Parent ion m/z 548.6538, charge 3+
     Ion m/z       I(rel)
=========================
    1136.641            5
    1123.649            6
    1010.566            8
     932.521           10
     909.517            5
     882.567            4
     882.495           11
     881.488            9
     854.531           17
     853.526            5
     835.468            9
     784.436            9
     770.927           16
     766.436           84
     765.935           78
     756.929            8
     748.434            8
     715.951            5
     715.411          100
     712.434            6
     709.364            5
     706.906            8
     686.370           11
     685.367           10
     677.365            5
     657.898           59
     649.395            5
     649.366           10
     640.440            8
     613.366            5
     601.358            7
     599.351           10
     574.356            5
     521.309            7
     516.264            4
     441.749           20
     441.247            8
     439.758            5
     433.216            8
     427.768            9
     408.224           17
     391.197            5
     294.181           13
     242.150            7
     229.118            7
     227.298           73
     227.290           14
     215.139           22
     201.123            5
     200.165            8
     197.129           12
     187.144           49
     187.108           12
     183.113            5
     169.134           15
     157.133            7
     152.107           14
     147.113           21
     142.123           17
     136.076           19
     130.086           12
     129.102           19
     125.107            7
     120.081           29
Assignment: LTDLRIPSVQINFK (firm)
Chemical formula: C75H126N20O21
Theoretical neutral mass: 1642.9406 Da
Precursor mass error: -0.7 ppm
Intensity explained: 62%
Bonds covered: 13 of 13
Species: Homo sapiens
Measured neutral mass: 1642.940 Da
Peak assignments:
* 147.11 = y(1)
* 294.18 = y(2)
* 408.22 = y(3)
* 521.31 = y(4)
* 649.37 = y(5)
* 748.43 = y(6)
* 835.47 = y(7)
* 932.52 = y(8)
* 601.36 = y(10)++
* 657.90 = y(11)++
* 715.41 = y(12)++
* 765.94 = y(13)++
* 215.14 = b(2)
* 599.35 = b(5)
* 712.43 = b(6)
* 1123.65 = b(10)
* 129.10 = y(1)-H2O
* 130.09 = y(1)-NH3
* 391.20 = y(3)-NH3
* 756.93 = y(13)-H2O++
* 197.13 = b(2)-H2O
* 439.76 = b(8)-H2O++
* 187.14 = a(2)
* 187.11 = int SV
* 201.12 = int DL-CO
* 229.12 = int DL
* 242.15 = int QI
* 120.08 = F immonium
* 766.44 = y(13)++ isotope

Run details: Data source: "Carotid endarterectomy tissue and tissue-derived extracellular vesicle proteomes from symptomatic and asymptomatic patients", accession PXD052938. The material is from Homo sapiens. Peptides were produced with trypsin as the protease. The fragmentation method was HCD, and the measurements were made on Orbitrap Exploris 480.